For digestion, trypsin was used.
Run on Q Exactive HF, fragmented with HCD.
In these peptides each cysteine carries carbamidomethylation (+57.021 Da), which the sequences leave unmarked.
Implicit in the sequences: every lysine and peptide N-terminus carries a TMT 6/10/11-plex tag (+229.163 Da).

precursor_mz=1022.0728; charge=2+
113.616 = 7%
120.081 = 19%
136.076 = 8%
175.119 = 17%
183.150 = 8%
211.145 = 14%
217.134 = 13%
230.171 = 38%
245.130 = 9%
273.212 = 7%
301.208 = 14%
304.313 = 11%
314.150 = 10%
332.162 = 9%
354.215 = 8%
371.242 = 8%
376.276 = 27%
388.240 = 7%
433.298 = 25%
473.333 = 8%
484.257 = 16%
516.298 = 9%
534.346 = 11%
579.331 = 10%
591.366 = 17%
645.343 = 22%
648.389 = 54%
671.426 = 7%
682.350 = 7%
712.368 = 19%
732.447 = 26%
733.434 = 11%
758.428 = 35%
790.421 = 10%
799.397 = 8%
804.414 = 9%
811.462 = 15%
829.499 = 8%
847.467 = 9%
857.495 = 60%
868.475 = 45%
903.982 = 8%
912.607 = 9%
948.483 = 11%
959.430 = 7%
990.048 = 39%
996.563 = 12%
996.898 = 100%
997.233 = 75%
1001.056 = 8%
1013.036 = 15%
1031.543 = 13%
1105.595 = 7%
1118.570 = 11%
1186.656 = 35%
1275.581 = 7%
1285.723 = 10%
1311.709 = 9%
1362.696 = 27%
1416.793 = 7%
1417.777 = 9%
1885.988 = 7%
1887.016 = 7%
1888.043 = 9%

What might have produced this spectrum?
ASQELVPIEDFITPVR
How sure: very high

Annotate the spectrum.
b6 = 857.495; intact tag = 230.171; y10 = 1186.656; b5 = 758.428; y6 = 732.447; b4 = 645.343; F immonium = 120.081; y1 = 175.119; b1 = 301.208; y11 = 1285.723; b10 = 1311.709; b3 = 516.298; y7 = 847.467; y3-17 = 354.215; y3 = 371.242; a6 = 829.499; b2 = 388.240; a1 = 273.212